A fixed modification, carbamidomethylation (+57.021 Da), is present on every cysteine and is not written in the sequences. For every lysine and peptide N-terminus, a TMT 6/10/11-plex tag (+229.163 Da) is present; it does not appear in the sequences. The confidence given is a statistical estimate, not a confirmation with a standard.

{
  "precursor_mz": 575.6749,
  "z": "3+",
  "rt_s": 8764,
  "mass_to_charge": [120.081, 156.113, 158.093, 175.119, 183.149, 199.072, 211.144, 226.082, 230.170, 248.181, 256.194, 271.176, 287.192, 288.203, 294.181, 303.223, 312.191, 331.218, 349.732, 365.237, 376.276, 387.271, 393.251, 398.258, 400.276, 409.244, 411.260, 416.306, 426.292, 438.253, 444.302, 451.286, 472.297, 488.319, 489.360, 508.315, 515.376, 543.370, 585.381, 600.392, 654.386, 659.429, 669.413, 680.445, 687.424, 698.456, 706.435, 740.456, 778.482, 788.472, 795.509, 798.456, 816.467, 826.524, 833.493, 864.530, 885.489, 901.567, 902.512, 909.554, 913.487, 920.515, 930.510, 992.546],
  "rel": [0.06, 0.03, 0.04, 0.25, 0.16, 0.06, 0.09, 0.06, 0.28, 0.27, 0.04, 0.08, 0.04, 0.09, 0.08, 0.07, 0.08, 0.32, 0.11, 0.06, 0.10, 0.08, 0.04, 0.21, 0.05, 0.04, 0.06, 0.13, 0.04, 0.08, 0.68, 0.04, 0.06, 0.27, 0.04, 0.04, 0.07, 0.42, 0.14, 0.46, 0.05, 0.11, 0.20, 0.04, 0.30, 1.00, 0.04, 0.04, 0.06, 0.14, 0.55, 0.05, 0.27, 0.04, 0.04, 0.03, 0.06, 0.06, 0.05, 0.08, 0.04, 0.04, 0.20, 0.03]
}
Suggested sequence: TLVGSENPPLTVIR (confidence 0.99)
Modifications: only the fixed ones | Elemental formula: C74[13C]4H134N19[15N]O23 | Theoretical neutral mass: 1724.0035 Da | Matched intensity: 82% | Bond coverage: 12 of 13 | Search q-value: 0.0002 | From protein: Ras GTPase-activating-like protein IQGAP2 (IQGAP2, Q13576) | Residues: 772-785 | Precursor neutral mass: 1724.003 Da | Order not shown by the fragments: P9-L10
Labelled peaks:
mz,ion
175.119,y(1)
288.203,y(2)
387.271,y(3)
488.319,y(4)
698.456,y(6)
349.732,y(6)^2+
795.509,y(7)
398.258,y(7)^2+
909.554,y(8)
331.218,b(1)
444.302,b(2)
543.370,b(3)
600.392,b(4)
687.424,b(5)
816.467,b(6)
930.510,b(7)
158.093,y(1)-17
271.176,y(2)-17
680.445,y(6)-18
778.482,y(7)-17
426.292,b(2)-18
669.413,b(5)-18
798.456,b(6)-18
913.487,b(7)-17
303.223,a(1)
416.306,a(2)
515.376,a(3)
659.429,a(5)
788.472,a(6)
902.512,a(7)
183.149,int(PL-28)
211.144,int(PL)
294.181,int(PLT-18)
312.191,int(PLT)
409.244,int(PPLT)
411.260,int(PLTV)
508.315,int(PPLTV)
230.170,whole tag

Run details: The sample under study is from Homo sapiens. Digestion protease: trypsin. Note that the data were acquired on Q Exactive with HCD fragmentation.